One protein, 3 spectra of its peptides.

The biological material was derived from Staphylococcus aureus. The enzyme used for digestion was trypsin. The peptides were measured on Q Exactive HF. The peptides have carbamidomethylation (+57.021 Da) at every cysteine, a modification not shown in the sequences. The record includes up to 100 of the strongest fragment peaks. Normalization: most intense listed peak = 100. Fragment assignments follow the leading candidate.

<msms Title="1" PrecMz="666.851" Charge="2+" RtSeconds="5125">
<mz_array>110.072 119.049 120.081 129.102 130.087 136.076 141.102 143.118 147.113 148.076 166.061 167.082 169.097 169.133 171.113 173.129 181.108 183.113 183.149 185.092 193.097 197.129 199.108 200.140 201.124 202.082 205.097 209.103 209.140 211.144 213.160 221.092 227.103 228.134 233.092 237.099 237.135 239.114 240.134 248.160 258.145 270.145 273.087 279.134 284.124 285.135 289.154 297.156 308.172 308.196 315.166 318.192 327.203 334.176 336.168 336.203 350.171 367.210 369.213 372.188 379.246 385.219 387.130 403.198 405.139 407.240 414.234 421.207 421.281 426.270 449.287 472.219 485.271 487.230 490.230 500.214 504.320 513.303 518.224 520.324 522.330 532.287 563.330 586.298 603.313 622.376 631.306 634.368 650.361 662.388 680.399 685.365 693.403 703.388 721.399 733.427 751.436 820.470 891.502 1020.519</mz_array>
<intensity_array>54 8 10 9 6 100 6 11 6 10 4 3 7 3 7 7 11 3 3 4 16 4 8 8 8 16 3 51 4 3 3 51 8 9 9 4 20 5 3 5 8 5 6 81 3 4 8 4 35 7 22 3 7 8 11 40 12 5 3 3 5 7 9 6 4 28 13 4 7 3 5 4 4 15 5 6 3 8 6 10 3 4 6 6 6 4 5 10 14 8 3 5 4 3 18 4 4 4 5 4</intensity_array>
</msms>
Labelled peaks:
- 279.134: y2 +PY
- 350.171: y3 +A
- 487.230: y4 +H
- 586.298: y5 +V
- 685.365: y6 +V
- 221.092: b2 +YG
- 334.176: b3 +L
- 421.207: b4 +S
- 403.198: b4-H2O
- 518.224: b5-NH3
- 631.306: b6-NH3
- 193.097: a2
- 240.134: internal GLS-H2O
- 258.145: internal GLS
- 297.156: internal LSN-H2O
- 308.172: internal VHA
- 315.166: internal LSN
- 327.203: internal NIV
- 336.203: internal VVH
- 372.188: internal GLSN
- 407.240: internal VVHA
- 414.234: internal SNIV
- 426.270: internal NIVV
- 449.287: internal IVVH
- 110.072: immonium H
- 136.076: immonium Y
Peptide: YGLSNIVVHAPY
Probability: 99%

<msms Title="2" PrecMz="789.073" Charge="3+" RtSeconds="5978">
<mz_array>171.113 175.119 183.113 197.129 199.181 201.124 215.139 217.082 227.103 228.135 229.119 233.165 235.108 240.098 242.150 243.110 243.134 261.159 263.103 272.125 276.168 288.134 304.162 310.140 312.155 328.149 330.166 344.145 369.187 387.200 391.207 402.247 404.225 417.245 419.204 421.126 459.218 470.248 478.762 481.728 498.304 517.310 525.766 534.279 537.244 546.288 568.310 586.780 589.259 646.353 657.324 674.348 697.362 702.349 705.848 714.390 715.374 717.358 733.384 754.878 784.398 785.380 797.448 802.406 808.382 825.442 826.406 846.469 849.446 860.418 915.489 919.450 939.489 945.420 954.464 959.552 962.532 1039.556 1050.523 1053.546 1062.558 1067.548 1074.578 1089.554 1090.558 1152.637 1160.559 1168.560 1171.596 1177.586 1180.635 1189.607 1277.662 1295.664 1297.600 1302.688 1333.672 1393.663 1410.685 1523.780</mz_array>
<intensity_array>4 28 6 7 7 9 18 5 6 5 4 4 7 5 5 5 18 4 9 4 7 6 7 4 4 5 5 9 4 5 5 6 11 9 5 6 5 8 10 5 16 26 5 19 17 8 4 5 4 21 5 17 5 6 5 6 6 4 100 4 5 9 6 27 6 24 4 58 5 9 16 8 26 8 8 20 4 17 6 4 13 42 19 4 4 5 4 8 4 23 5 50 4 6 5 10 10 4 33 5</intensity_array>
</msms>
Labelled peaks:
- 175.119: y1 +R
- 304.162: y2 +E
- 417.245: y3 +I
- 546.288: y4 +E
- 674.348: y5 +Q
- 802.406: y6 +Q
- 915.489: y7 +L
- 1062.558: y8 +F
- 1177.586: y9 +D
- 1333.672: y11 +GV
- 919.450: b8
- 1089.554: b10 +LG
- 657.324: y5-NH3
- 784.398: y6-H2O
- 785.380: y6-NH3
- 1160.559: y9-NH3
- 715.374: y12-NH3^2+
- 1171.596: b11-NH3
- 1090.558: b10 M+1
Peptide: TTKPETFNLGVDFLQQEIER
Probability: 99%

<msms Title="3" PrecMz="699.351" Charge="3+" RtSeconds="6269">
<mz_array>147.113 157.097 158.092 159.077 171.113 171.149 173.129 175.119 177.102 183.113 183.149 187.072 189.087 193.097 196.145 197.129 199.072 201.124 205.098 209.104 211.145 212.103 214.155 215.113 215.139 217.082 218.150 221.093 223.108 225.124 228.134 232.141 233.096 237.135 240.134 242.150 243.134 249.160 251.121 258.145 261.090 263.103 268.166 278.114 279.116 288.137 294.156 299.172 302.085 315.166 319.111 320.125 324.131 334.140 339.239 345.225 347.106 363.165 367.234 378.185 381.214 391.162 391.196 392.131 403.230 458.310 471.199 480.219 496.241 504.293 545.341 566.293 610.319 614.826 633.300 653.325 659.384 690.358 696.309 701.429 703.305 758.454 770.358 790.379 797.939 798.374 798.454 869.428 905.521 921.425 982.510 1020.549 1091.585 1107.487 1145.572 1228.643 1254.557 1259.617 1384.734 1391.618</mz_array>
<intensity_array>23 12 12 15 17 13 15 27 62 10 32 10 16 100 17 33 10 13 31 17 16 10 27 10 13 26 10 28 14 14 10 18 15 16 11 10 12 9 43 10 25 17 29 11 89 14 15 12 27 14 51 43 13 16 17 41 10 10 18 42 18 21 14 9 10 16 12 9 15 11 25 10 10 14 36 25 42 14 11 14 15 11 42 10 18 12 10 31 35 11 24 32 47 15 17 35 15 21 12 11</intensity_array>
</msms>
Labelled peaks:
- 147.113: y1 +K
- 381.214: y3 +SF
- 496.241: y4 +D
- 633.300: y5 +H
- 770.358: y6 +H
- 869.428: y7 +V
- 982.510: y8 +I
- 1145.572: y9 +Y
- 1259.617: y10 +N
- 221.093: b2 +GY
- 391.196: b4 +IG
- 193.097: a2
Peptide: GYIGFDALNYIVHHDSFK
Probability: 90%

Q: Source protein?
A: Probable endonuclease 4 (nfo, P63537).

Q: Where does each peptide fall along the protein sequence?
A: YGLSNIVVHAPY (60-71), TTKPETFNLGVDFLQQEIER (78-97), GYIGFDALNYIVHHDSFK (234-251).

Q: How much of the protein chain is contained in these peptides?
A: Covered residues: 50/296 (17%).